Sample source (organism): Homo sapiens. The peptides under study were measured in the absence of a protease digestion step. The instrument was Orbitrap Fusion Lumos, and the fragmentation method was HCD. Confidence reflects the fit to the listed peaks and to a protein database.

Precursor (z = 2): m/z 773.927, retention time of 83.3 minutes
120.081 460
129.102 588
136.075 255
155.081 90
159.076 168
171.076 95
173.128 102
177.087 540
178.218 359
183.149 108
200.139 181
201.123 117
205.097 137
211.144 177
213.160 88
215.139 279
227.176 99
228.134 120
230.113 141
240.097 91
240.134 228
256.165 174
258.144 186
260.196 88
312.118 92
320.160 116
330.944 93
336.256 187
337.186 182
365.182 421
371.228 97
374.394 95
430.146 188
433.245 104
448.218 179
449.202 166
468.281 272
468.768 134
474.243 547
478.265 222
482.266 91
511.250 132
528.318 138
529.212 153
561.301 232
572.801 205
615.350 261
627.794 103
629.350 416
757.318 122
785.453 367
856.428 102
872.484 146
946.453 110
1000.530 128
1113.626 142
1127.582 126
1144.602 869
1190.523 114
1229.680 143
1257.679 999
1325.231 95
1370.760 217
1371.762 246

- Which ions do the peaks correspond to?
  177.09: y(2), 258.14: b(2), 468.28: b(4), 615.35: b(5), 785.45: b(7), 872.48: b(8), 1144.60: b(11), 572.80: b(11)++, 1257.68: b(12), 629.35: b(12)++, 1370.76: b(13), 159.08: y(2)-H2O, 240.13: b(2)-H2O, 337.19: b(3)-H2O, 478.27: b(9)-H2O++, 1229.68: a(12), 173.13: internal IS-CO, 183.15: internal PL-CO, 200.14: internal NL-CO, 201.12: internal IS, 205.10: internal FG, 211.14: internal PL, 215.14: internal IT, 227.18: internal LI, 228.13: internal NL, 528.32: internal PLFGI, 120.08: F immonium, 1371.76: b(13) iso1

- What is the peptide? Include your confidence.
    KEPLFGISTGNLITG (confidence 0.99)

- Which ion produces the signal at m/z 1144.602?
  That's b(11) at m/z 1144.602, in other words the first 11 residues (KEPLFGISTGN), charge 1+.